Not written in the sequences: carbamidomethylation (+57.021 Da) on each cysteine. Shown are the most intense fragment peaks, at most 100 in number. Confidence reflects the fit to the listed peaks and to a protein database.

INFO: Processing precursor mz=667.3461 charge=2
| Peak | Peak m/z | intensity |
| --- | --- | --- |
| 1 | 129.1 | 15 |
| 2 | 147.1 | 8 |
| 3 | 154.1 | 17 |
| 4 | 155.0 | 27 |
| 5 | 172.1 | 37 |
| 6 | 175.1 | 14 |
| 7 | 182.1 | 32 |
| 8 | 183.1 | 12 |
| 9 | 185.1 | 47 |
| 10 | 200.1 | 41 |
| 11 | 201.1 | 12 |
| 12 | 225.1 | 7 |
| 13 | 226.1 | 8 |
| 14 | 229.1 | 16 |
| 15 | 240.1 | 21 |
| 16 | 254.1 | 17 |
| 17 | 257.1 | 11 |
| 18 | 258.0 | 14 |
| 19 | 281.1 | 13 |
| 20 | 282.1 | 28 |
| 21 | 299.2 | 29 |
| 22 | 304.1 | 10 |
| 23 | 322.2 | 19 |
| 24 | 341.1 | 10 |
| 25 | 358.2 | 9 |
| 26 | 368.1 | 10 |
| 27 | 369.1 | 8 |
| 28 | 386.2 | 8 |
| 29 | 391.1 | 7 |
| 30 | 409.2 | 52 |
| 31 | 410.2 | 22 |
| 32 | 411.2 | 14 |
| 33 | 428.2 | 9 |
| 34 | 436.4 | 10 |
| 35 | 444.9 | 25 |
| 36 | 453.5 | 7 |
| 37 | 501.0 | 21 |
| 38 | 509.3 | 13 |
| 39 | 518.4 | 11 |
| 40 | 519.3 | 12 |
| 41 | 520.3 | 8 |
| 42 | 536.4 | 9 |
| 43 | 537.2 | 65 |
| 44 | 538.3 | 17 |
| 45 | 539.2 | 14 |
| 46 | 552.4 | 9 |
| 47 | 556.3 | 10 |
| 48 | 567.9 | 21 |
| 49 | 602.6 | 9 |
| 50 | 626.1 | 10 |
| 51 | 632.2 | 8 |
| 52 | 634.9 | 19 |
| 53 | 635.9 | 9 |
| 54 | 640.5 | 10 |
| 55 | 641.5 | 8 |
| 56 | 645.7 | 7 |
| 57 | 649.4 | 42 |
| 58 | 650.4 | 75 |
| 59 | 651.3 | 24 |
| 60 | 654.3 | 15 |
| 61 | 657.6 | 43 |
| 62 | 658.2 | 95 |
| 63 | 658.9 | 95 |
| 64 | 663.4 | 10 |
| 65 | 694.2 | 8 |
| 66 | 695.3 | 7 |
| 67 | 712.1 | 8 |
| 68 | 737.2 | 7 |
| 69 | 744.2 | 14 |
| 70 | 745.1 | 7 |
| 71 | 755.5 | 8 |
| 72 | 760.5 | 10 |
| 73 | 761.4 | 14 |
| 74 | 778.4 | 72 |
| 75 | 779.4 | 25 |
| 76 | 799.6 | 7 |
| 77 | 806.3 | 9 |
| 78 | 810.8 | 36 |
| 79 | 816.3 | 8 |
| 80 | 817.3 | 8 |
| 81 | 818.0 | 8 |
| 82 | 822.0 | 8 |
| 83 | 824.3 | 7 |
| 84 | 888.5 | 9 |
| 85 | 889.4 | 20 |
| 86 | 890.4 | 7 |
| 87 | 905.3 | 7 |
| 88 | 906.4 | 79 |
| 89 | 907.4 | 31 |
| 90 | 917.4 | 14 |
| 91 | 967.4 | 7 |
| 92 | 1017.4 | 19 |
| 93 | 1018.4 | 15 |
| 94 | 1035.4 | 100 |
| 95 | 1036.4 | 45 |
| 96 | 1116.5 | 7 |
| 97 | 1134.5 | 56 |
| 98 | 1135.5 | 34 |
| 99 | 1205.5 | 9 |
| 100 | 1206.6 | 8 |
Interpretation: QAVEQQIQSHR(+10) (confidence 0.99)
Elemental formula: C48[13C]6H90N16[15N]4O19
Calculated monoisotopic mass: 1332.6774 Da
Precursor mass error: +0.2 ppm
Explained intensity: 53%
Bond coverage: 10 of 10
From protein: Kinesin-1 heavy chain (KIF5B, P33176)
Position in protein: 699-709
Species: Homo sapiens
What each peak is: y8 1035.4 | precursor-H2O^2+ 658.2 | y7 906.4 | y5 650.4 | y6 778.4 | y4 537.2 | y9 1134.5 | y3 409.2 | y1 185.1 | y8 M+1 1036.4 | b2 200.1 | a2 172.1 | y9 M+1 1135.5 | b2-H2O 182.1 | y7 M+1 907.4 | b3 299.2 | b3-NH3 282.1 | y5 M+1 651.3 | y9^2+ 567.9 | y7-NH3 889.4 | y2 322.2 | y6-NH3 761.4 | b3-H2O 281.1 | y8^2+ 518.4 | y2-H2O 304.1 | b5 556.3 | b4 428.2 | y10 1205.5 | y10 M+1 1206.6 | y3-H2O 391.1 | y7-NH3 M+1 890.4 | y9-H2O 1116.5

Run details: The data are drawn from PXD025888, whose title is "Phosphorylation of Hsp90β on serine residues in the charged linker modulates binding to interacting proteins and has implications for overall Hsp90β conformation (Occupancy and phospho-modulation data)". In terms of species, the sample is from Homo sapiens. Instrument for these spectra: Orbitrap Fusion. Low-resolution MS/MS; allow 0.5 m/z on fragment masses.